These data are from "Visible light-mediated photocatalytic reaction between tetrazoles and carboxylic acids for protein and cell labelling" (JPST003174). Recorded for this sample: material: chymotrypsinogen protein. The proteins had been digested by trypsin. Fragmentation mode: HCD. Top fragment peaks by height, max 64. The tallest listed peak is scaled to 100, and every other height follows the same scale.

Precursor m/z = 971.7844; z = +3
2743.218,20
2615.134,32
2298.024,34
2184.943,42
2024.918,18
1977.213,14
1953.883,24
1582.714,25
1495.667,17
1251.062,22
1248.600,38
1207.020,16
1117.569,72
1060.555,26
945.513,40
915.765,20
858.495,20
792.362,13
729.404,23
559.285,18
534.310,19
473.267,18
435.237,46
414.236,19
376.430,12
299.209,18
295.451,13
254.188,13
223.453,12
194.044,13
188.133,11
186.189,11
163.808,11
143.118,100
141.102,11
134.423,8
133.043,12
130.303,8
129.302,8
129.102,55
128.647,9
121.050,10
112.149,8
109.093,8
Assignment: IK[Carbamidomethyl]DAMIC[Carbamidomethyl]AGASGVSSC[Carbamidomethyl]MGDSGGPLVC[Carbamidomethyl]KK
Probability correct: 45%
Next best: [Carbamidomethyl]-IKDAMIC[Carbamidomethyl]AGASGVSSC[Carbamidomethyl]MGDSGGPLVC[Carbamidomethyl]KK - 40%
Precursor neutral mass: 2912.331 Da
Assignments for the leading candidate:
2743.218,20 none
2615.134,32 y26
2298.024,34 y23
2184.943,42 y22
2024.918,18 y21
1977.213,14 none
1953.883,24 y20
1582.714,25 y15
1495.667,17 y14
1251.062,22 none
1248.600,38 y12
1207.020,16 none
1117.569,72 y11
1060.555,26 y10
945.513,40 y9
915.765,20 none
858.495,20 y8
792.362,13 none
729.404,23 b6
559.285,18 y11^2+
534.310,19 y4
473.267,18 y9^2+
435.237,46 y3
414.236,19 b3
376.430,12 none
299.209,18 b2
295.451,13 none
254.188,13 none
223.453,12 none
194.044,13 none
188.133,11 none
186.189,11 none
163.808,11 none
143.118,100 none
141.102,11 b2-H2O^2+
134.423,8 none
133.043,12 C(cam) immonium
130.303,8 none
129.302,8 none
129.102,55 y1-H2O
128.647,9 none
121.050,10 none
112.149,8 none
109.093,8 none